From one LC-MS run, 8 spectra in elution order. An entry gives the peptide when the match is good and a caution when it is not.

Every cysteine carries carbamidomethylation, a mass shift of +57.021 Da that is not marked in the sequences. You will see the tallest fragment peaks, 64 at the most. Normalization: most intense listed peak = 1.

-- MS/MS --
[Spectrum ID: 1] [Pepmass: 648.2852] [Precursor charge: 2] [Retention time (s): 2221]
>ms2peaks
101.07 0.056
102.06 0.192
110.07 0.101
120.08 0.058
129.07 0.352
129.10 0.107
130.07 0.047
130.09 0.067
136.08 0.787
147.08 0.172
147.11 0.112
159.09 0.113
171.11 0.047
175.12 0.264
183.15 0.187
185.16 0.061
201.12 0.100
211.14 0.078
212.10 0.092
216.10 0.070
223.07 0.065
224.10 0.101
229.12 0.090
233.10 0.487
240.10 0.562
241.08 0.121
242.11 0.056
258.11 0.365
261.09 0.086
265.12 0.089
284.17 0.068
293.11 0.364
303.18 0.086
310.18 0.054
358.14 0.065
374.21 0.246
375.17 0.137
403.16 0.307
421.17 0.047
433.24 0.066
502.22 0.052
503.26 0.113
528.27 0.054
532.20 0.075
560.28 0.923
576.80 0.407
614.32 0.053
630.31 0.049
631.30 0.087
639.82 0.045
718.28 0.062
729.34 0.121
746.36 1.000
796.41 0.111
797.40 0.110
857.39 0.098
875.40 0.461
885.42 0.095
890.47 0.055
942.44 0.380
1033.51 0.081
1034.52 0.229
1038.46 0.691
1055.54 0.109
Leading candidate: no confident match

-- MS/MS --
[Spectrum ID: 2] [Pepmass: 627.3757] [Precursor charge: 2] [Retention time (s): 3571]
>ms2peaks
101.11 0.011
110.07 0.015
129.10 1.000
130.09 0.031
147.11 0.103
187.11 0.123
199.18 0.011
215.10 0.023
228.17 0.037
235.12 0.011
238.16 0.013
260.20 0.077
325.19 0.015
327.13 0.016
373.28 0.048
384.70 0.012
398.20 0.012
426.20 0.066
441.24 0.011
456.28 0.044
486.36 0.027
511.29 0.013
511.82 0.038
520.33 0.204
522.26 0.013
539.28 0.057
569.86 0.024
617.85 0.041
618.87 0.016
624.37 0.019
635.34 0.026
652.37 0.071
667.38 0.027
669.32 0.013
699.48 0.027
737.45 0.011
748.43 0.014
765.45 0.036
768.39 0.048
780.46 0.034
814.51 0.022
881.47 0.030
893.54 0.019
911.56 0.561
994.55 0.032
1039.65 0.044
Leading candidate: (pyro)-QWRKWLLIK
How sure: very low, 35%
Ions assigned:
| m/z | ion |
|---|---|
| 129.10 | y1-H2O |
| 147.11 | y1 |
| 260.20 | y2 |
| 768.39 | b5 |
| 373.28 | y3 |
| 994.55 | b7 |
| 130.09 | y1-NH3 |
| 881.47 | b6 |
| 486.36 | y4 |
| 618.87 | precursor-NH3 2+ |
| 384.70 | b5 2+ |
| 441.24 | b6 2+ |
| 101.11 | immonium K |

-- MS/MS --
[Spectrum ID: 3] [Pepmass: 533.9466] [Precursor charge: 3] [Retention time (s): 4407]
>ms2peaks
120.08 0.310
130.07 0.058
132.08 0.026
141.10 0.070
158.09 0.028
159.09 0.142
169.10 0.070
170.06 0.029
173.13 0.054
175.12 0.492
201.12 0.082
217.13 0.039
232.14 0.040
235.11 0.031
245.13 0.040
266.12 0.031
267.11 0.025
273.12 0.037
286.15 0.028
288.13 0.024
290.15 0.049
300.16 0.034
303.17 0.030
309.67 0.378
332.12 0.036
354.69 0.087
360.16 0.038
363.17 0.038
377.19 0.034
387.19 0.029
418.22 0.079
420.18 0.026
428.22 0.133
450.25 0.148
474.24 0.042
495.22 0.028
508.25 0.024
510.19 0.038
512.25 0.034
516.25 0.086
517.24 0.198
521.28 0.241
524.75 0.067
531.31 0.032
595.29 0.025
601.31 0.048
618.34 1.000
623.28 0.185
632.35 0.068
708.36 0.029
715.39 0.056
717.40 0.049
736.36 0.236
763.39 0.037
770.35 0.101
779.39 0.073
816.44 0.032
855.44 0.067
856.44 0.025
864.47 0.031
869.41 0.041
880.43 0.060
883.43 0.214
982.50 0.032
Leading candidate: no reliable match
Some peaks fit a peptide that may have been co-isolated: WTM(ox)TIWGR [z=2] - y1 175.12, y2 232.14, b2 288.13, y3 418.22, y4 531.31, y5 632.35, y6 779.39, y7 880.43

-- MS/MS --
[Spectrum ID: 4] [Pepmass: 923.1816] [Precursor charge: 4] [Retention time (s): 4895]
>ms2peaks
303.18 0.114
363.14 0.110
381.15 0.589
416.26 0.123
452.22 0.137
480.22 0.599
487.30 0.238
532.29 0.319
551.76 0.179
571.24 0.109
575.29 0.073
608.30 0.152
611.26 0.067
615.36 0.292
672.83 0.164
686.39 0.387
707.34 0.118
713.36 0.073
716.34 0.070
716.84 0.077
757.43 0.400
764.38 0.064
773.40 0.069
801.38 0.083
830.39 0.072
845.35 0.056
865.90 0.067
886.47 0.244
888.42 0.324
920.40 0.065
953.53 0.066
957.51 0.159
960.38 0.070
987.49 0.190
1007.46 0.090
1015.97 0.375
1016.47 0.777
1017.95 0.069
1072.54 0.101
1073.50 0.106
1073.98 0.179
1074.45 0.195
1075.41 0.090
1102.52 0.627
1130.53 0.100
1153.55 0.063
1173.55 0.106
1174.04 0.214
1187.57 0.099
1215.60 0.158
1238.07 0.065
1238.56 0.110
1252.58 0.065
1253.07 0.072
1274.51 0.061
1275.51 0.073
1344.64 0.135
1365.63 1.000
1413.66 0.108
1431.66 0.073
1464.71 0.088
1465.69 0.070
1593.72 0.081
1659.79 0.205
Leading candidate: FRVEPGSDVDLGSIDPGFHGDFANDAQTAEELQR
How sure: low, 60%
Ions assigned:
| m/z | ion |
|---|---|
| 1102.52 | b10 |
| 888.42 | b8 |
| 532.29 | b4 |
| 987.49 | b9 |
| 551.76 | b10 2+ |
| 1215.60 | b11 |
| 608.30 | b11 2+ |
| 416.26 | y3 |
| 303.18 | y2 |
| 571.24 | int. PGSDVD |
| 773.40 | b7 |
| 611.26 | int. PGFHGD |

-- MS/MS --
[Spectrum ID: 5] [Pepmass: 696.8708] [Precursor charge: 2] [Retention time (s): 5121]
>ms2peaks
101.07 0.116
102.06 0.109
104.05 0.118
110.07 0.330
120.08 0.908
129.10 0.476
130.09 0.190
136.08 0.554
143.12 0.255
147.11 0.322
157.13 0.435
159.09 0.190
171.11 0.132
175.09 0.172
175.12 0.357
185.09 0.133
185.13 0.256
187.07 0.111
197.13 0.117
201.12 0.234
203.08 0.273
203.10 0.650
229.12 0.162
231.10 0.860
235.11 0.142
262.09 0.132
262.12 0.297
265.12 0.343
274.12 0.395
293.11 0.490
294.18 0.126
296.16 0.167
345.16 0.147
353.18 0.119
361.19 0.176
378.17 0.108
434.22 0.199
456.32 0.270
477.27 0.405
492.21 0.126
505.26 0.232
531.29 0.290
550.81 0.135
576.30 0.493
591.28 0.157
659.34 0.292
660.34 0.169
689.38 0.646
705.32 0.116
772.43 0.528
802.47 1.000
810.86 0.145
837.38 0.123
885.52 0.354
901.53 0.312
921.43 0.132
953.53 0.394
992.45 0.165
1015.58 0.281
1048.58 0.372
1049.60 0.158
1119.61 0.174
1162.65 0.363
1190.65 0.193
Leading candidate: MAAAYILQGALDR
How sure: high, 95%
PTMs: none
Calculated monoisotopic mass: 1391.7231 Da
Share of listed intensity explained: 24%
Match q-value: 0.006
Ions assigned:
| m/z | ion |
|---|---|
| 136.08 | immonium Y |
| 772.43 | y7 |
| 274.12 | b3 |
| 1048.58 | y9 |
| 175.12 | y1 |
| 885.52 | y8 |
| 659.34 | y6 |
| 531.29 | y5 |
| 203.08 | b2 |
| 1190.65 | y11 |
| 1119.61 | y10 |
| 175.09 | a2 |
| 345.16 | b4 |
| 104.05 | immonium M |
| 101.07 | immonium Q |
Further peaks fit a co-eluting peptide: TEFNVILAATGEK [z=2] - y1 147.11, b2 231.10, b3 378.17, y4 434.22, b4 492.21, y5 505.26, y6 576.30, b5 591.28, y7 689.38, y8 802.47, y9 901.53, y10 1015.58, y11 1162.65

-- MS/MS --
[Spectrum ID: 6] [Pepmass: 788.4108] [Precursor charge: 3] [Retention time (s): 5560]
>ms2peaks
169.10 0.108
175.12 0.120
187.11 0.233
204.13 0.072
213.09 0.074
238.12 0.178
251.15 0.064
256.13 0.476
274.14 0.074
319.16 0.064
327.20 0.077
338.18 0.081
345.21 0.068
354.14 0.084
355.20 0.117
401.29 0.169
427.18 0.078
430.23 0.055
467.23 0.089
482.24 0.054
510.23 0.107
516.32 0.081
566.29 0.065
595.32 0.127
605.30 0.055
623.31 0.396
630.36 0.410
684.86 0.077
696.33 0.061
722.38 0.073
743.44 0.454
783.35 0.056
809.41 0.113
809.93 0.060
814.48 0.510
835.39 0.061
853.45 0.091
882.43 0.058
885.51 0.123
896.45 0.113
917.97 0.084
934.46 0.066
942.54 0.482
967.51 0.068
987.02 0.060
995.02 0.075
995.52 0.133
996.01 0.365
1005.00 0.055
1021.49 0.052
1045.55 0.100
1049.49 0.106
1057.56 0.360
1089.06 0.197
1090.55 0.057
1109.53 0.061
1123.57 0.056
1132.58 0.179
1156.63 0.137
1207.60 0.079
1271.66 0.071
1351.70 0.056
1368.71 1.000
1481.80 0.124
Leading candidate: unidentified

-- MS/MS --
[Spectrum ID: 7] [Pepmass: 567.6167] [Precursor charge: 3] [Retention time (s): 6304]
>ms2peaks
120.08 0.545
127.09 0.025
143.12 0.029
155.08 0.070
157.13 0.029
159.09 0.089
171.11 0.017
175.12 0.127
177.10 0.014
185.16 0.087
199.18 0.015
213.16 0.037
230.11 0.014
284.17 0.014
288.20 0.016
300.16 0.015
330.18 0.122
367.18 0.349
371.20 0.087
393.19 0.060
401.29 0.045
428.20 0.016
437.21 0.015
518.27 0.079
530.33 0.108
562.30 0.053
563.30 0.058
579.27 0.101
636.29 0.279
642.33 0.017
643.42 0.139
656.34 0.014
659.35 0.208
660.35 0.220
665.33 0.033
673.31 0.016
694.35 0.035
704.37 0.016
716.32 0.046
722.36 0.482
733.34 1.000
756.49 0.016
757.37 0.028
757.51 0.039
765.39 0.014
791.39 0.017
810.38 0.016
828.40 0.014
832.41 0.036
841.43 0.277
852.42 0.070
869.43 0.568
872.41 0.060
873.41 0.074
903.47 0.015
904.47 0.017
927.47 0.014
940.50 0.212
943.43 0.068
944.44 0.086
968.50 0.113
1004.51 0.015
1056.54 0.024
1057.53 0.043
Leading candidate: unidentified

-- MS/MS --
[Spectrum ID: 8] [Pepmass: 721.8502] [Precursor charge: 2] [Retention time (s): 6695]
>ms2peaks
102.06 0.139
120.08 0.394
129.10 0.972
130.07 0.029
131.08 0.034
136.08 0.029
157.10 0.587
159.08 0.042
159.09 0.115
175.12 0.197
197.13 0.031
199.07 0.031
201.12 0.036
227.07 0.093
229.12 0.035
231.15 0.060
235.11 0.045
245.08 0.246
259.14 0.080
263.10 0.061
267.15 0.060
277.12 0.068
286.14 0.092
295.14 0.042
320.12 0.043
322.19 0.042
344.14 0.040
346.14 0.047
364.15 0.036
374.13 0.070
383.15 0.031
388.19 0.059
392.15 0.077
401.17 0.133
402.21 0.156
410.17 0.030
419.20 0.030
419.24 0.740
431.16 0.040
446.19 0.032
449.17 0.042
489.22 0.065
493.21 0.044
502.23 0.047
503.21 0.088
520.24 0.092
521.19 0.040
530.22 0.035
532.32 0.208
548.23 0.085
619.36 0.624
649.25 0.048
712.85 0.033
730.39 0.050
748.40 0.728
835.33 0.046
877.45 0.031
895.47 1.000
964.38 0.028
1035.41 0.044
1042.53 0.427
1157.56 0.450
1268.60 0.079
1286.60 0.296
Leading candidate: no peptide assigned
Some peaks fit a peptide that may have been co-isolated: SAEPVVVDFWAEWCGPCR [z=3] - b2 159.08, y1 175.12, y4 489.22, y5 649.25, y6 835.33, y7 964.38, y8 1035.41

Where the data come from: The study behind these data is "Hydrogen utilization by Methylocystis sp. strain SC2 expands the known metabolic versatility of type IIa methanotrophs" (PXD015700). Sample species: Methylocystis hydrogenophila. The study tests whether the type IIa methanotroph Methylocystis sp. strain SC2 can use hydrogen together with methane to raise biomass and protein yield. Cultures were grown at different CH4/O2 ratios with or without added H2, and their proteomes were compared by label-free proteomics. Sample conditions: strain: SC2; material: cells. Digestion was done with trypsin. Note that the instrument was Q Exactive.